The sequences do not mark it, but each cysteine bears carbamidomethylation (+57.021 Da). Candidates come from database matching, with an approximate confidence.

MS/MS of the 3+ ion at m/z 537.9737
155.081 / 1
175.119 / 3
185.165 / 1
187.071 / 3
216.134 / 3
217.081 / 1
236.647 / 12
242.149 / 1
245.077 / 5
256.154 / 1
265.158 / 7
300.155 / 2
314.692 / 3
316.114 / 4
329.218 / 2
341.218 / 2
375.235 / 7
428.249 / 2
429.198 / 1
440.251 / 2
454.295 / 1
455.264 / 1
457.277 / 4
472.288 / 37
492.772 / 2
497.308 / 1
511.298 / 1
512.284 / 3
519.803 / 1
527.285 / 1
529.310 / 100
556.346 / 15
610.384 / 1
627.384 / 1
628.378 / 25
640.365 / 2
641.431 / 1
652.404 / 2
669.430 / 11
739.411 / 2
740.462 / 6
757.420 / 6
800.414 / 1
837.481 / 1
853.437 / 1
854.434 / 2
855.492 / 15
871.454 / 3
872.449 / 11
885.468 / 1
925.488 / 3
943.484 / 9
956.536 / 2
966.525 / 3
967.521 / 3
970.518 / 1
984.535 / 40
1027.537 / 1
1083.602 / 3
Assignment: SKIQVIADEVGPSLR
Confidence in the match: 0.99
Also possible: nothing close
PTMs: none | Formula: C70H122N20O23 | Theoretical neutral mass: 1610.8992 Da | Precursor mass error: +0.1 ppm | Backbone bonds with an ion: 12 of 14 | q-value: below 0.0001 | Precursor neutral mass: 1610.899 Da | Order taken from the database: S1-K2, S13-L14
Matched peaks: int. GP (155.081) | y1 (175.119) | int. AD (187.071) | b2 (216.134) | int. DE-CO (217.081) | y4^2 (236.647) | int. IQ (242.149) | int. DE (245.077) | y5-H2O^2 (256.154) | y5^2 (265.158) | int. IAD (300.155) | y6^2 (314.692) | int. ADE (316.114) | b3 (329.218) | int. IQV (341.218) | y3 (375.235) | b8^2 (428.249) | int. IADE (429.198) | b4-NH3 (440.251) | y4-NH3 (455.264) | b4 (457.277) | y4 (472.288) | b9^2 (492.772) | y5-H2O (511.298) | y5-NH3 (512.284) | y5 (529.310) | b5 (556.346) | y6 (628.378) | a6 (641.431) | b6-NH3 (652.404) | b6 (669.430) | y7-H2O (739.411) | b7 (740.462) | y7 (757.420) | b8-H2O (837.481) | y8-H2O (854.434) | b8 (855.492) | y8 (872.449) | y9 (943.484) | a9 (956.536) | b9-H2O (966.525) | b9-H2O M+1 (967.521) | b9 (984.535) | b10 (1083.602)

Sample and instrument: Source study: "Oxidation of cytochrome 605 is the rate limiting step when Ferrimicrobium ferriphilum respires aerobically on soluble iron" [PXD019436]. Species of origin: Ferrimicrobium acidiphilum DSM 19497. The sample: strain: DSM 19497; material: cells. The proteins underwent trypsin digestion. Run on Orbitrap Fusion, fragmented with HCD.